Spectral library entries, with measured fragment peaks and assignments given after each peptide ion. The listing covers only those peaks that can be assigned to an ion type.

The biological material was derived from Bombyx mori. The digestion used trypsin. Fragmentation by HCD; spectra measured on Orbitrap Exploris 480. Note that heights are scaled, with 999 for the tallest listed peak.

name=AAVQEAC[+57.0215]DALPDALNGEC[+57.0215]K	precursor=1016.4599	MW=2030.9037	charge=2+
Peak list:
228.135 / 132 [internal VQ]
242.150 / 94 [b3]
258.109 / 99 [internal QE]
299.172 / 36 [internal AVQ]
307.144 / 110 [y2]
329.146 / 87 [internal QEA]
347.102 / 58 [internal AC[+57.0215]D]
357.179 / 47 [internal VQE]
370.210 / 46 [b4]
428.217 / 45 [internal AVQE]
493.210 / 122 [y4]
499.252 / 89 [b5]
570.291 / 56 [b6]
590.225 / 35 [y5-NH3]
607.251 / 178 [y5]
720.336 / 90 [y6]
791.372 / 158 [y7]
845.347 / 54 [b8]
906.398 / 44 [y8]
916.386 / 73 [b9]
985.442 / 48 [y9-H2O]
986.430 / 101 [y9-NH3]
1003.453 / 999 [y9]
1116.539 / 178 [y10]
1187.577 / 124 [y11]
1302.601 / 115 [y12]
1462.636 / 169 [y13]
1533.671 / 163 [y14]
1662.717 / 84 [y15]
Reliability: 0.99

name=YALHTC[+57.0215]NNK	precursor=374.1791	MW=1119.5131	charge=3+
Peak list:
129.103 / 263 [y1-H2O]
130.087 / 73 [y1-NH3]
136.076 / 999 [immonium Y]
147.113 / 102 [y1]
207.113 / 77 [a2]
223.156 / 26 [internal LH-CO]
234.123 / 16 [b4-H2O^2]
239.114 / 29 [internal HT]
244.129 / 27 [y2-NH3]
251.151 / 63 [internal LH]
261.157 / 53 [y2]
262.086 / 16 [internal TC[+57.0215]]
322.189 / 54 [internal ALH]
378.167 / 98 [y6-H2O^2]
387.172 / 151 [y6^2]
434.712 / 20 [y7-H2O^2]
443.715 / 27 [y7^2]
470.227 / 22 [y8-H2O^2]
479.236 / 40 [y8^2]
535.230 / 39 [y4]
636.279 / 122 [y5]
755.329 / 22 [y6-H2O]
773.341 / 50 [y6]
Reliability: 0.99